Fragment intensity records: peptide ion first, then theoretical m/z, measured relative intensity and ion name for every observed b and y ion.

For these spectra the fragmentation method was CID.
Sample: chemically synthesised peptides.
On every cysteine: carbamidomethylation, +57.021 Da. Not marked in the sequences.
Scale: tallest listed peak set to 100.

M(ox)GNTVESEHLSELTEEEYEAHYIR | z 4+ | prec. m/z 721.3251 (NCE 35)
288.20/3 y2,
294.67/3 y4 2+,
319.11/5 b3,
330.18/5 y5 2+,
420.15/5 b4,
451.27/11 y3,
476.24/14 y7 2+,
480.55/3 y11 3+,
501.20/11 b9 2+,
519.22/5 b5,
540.76/11 y8 2+,
557.75/3 b10 2+,
588.33/14 y4,
590.27/8 y14 3+,
601.26/5 b11 2+,
605.28/14 y9 2+,
627.97/5 y15 3+,
648.27/16 b6,
659.36/19 y5,
665.78/30 b12 2+,
669.80/16 y10 2+,
673.65/19 y16 3+,
745.68/35 y18 3+,
772.85/11 b14 2+,
776.87/14 y12 2+,
788.40/97 y6,
811.34/5 b21 3+,
821.72/84 y20 3+,
837.37/5 b15 2+,
841.39/16 y13 2+,
855.40/100 y21 3+,
864.34/5 b8,
865.70/3 b22 3+,
884.90/70 y14 2+,
893.41/57 y22 3+,
901.89/8 b16 2+,
903.39/11 b23 3+,
912.42/59 y23 3+,
941.45/27 y15 2+,
951.47/16 y7,
966.41/8 b17 2+,
1001.40/5 b9,
1009.98/11 y16 2+,
1074.50/5 y17 2+,
1080.51/19 y8,
1182.53/11 y19 2+,
1209.55/3 y9

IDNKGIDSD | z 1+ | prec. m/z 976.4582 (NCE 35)
336.10/1 y3,
471.26/8 b4,
528.28/11 b5,
634.30/9 y6,
641.36/21 b6,
748.35/100 y7,
756.39/71 b7,
843.42/35 b8,
863.37/8 y8

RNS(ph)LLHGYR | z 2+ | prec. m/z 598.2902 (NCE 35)
175.12/30 y1,
266.63/6 y4 2+,
271.15/27 b2,
276.12/3 b4 2+,
323.18/7 y5 2+,
338.18/16 y2,
379.72/4 y6 2+,
395.20/66 y3,
401.19/5 b6 2+,
429.70/6 b7 2+,
438.15/7 b3,
463.22/5 y7 2+,
511.23/12 b8 2+,
520.24/20 y8 2+,
532.26/100 y4,
551.23/7 b4,
645.35/49 y5,
664.32/53 b5,
758.43/73 y6,
801.38/40 b6,
858.40/10 b7,
925.43/26 y7,
1021.46/21 b8,
1039.47/7 y8

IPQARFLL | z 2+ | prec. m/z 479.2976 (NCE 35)
211.14/2 b2,
357.21/6 b6 2+,
374.23/5 y6 2+,
413.75/17 b7 2+,
422.76/100 y7 2+,
619.39/5 y5,
713.41/3 b6,
747.45/10 y6,
826.49/3 b7,
844.50/5 y7

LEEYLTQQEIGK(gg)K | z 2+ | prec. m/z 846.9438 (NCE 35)
243.13/6 b2,
372.18/16 b3,
389.25/10 y2,
446.27/44 y3,
472.76/3 y7 2+,
523.29/4 y8 2+,
535.24/21 b4,
559.36/35 y4,
579.83/7 y9 2+,
648.32/15 b5,
661.36/21 y10 2+,
688.40/31 y5,
725.88/52 y11 2+,
749.37/10 b6,
773.89/5 b12 2+,
790.40/48 y12 2+,
816.46/35 y6,
877.43/6 b7,
944.52/28 y7,
1005.49/13 b8,
1045.56/100 y8,
1134.53/18 b9,
1158.65/36 y9,
1247.62/21 b10,
1304.64/10 b11,
1321.71/13 y10,
1450.75/5 y11,
1546.77/18 b12

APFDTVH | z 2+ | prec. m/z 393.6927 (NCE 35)
156.08/6 y1,
169.10/9 b2,
309.65/14 y5 2+,
316.17/3 b3,
356.19/4 y3,
358.17/100 y6 2+,
431.19/2 b4,
471.22/9 y4,
618.29/34 y5,
631.31/3 b6,
715.34/3 y6

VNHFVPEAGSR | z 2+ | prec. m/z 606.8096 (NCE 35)
175.12/4 y1,
214.12/2 b2,
262.15/2 y2,
319.17/1 y3,
351.18/14 b3,
390.21/13 y4,
412.21/2 b7 2+,
431.72/3 y8 2+,
476.24/3 b9 2+,
498.25/20 b4,
500.25/100 y9 2+,
519.25/3 y5,
557.28/17 y10 2+,
597.31/35 b5,
616.30/69 y6,
715.37/44 y7,
823.41/5 b7,
862.44/39 y8,
999.50/4 y9,
1038.50/3 b10

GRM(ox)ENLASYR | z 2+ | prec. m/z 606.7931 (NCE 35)
175.12/16 y1,
214.13/16 b2,
338.18/23 y2,
361.17/5 b3,
394.69/5 b7 2+,
425.21/34 y3,
490.21/32 b4,
496.25/43 y4,
500.23/16 y8 2+,
519.74/2 b9 2+,
578.28/5 y9 2+,
609.34/5 y5,
717.33/11 b6,
723.38/100 y6,
788.37/27 b7,
852.42/27 y7,
875.40/27 b8,
999.46/36 y8,
1038.47/41 b9